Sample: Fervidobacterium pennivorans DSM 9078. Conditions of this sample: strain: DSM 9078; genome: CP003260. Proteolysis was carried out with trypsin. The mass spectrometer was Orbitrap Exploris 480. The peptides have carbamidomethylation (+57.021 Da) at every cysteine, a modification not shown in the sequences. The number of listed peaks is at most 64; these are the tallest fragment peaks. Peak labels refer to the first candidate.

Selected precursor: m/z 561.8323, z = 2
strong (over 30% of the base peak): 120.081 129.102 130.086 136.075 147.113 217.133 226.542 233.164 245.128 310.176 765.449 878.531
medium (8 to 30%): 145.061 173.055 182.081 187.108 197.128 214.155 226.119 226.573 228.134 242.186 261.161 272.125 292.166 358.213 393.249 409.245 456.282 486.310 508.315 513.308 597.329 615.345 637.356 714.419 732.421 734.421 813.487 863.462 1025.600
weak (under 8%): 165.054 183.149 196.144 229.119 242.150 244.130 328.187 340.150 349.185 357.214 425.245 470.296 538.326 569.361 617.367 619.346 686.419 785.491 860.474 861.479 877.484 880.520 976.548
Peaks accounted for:
147.113: y1 +K
310.176: y2 +Y
409.245: y3 +V
508.315: y4 +V
637.356: y5 +E
765.449: y6 +K
878.531: y7 +L
1025.600: y8 +F
513.308: y8^2
245.128: b2 +PF
358.213: b3 +L
486.310: b4 +K
615.345: b5 +E
714.419: b6 +V
813.487: b7 +V
976.548: b8 +Y
129.102: y1-18
130.086: y1-17
292.166: y2-18
619.346: y5-18
217.133: a2
686.419: a6
785.491: a7
229.119: int EV
233.164: int FL-28
242.186: int LK
261.161: int FL
328.187: int EVV
357.214: int KEV
456.282: int KEVV
470.296: int LKEV
120.081: immonium F
136.075: immonium Y
Sequence: PFLKEVVYK (very strong, 99%)
Chemical formula: C56H87N11O13; Calculated mass: 1121.6485 Da; Mass error: +1.4 ppm; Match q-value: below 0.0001; Source protein: ABC-type dipeptide transport system, periplasmic component (Ferpe_1837, H9UEE5); Taxon: Fervidobacterium pennivorans; Neutral mass: 1121.650 Da; Termini: one end was not made by the enzyme; Order not fixed by the main ion series: none